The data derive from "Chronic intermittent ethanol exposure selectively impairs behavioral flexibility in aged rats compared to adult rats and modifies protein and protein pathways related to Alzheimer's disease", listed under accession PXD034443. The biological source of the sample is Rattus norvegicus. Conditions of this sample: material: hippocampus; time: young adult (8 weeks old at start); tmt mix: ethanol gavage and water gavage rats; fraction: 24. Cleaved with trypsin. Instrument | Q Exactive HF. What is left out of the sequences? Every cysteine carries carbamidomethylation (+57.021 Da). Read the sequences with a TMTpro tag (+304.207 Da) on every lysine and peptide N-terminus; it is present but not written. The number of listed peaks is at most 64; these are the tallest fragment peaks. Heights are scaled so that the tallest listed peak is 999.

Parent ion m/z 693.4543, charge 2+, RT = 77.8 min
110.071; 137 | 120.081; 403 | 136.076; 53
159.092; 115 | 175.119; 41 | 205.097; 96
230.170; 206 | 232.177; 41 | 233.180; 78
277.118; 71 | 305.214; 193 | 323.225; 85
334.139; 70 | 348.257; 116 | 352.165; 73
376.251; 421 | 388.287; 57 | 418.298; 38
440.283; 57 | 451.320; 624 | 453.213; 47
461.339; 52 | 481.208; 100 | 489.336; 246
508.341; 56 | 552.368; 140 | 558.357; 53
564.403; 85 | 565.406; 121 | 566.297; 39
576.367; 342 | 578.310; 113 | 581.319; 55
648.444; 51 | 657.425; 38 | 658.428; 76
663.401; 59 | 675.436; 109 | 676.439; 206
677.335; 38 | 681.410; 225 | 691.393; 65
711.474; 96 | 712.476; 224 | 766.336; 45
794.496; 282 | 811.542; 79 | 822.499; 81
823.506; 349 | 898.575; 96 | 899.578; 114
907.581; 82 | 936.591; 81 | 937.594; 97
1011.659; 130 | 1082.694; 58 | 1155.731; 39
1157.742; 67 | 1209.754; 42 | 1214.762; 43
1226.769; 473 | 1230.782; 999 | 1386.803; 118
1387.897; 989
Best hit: AISVFIK
Chance of being right: 0.45
Other candidates: AISVFLK 0.45; ALSVFIK 0.10
Measured neutral mass: 1384.894 Da
Fragment annotation (top candidate): {"F immonium": 120.081, "intact tag": 305.214, "a1": 348.257, "b1": 376.251, "y5-H2O++": 440.283, "y1": 451.320, "a2": 461.339, "b2": 489.336, "b3-H2O": 558.357, "y2": 564.403, "b3": 576.367, "b4-H2O": 657.425, "b4": 675.436, "y3": 711.474, "b5": 822.499}